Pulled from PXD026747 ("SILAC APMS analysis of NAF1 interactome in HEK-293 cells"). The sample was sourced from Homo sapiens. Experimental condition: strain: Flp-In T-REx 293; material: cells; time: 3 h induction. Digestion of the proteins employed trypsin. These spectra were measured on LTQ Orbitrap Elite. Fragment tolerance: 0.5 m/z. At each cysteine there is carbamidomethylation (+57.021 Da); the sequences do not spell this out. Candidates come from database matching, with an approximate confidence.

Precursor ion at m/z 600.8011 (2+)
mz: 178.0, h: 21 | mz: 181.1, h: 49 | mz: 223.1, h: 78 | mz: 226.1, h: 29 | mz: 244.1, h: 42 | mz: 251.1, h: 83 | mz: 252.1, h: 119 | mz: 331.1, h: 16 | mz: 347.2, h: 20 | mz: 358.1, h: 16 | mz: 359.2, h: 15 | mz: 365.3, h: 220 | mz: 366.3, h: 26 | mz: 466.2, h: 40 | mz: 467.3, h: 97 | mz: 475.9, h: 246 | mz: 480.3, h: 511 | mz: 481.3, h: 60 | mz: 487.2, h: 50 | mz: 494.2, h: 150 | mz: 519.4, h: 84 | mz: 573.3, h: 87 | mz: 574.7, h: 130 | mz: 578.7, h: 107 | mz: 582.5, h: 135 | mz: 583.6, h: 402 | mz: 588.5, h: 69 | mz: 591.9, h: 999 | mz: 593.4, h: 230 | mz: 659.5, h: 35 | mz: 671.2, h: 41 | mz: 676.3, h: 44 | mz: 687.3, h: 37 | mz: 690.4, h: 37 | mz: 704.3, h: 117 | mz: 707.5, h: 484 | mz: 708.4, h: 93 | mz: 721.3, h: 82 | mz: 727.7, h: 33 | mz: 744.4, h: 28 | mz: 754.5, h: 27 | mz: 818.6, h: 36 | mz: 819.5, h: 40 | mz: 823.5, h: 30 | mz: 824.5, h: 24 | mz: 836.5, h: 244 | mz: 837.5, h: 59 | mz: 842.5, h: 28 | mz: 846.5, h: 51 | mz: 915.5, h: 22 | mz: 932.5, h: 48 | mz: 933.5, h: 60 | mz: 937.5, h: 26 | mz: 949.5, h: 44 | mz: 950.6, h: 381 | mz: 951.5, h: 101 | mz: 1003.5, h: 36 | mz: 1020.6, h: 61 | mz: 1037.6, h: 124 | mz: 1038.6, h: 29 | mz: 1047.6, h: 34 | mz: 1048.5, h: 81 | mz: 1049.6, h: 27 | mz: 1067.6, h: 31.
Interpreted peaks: 181.1 y1 | 223.1 a2 | 251.1 b2 | 252.1 y2 | 347.2 b3-H2O | 365.3 y3 | 366.3 y3 isotope | 466.2 a4 | 475.9 y8²⁺ | 480.3 y4 | 481.3 y4 isotope | 494.2 b4 | 519.4 y9²⁺ | 591.9 precursor-H2O²⁺ | 593.4 y5 | 690.4 y6-NH3 | 704.3 b6-NH3 | 707.5 y6 | 708.4 y6 isotope | 721.3 b6 | 818.6 y7-H2O | 836.5 y7 | 837.5 y7 isotope | 933.5 y8-NH3 | 949.5 b8 | 950.6 y8 | 951.5 y8 isotope | 1003.5 b9-NH3 | 1037.6 y9 | 1038.6 y9 isotope
Interpretation: YSNENLDLAR(+6)
Reliability: high, 99%
Next best: n/a
Precursor mass error: -0.1 ppm; Intensity explained: 71%; Cleavages seen: 9 of 9; Protein match: Lon protease homolog, mitochondrial (LONP1, P36776); Species: Homo sapiens; Neutral mass: 1199.588 Da; Order taken from the database: none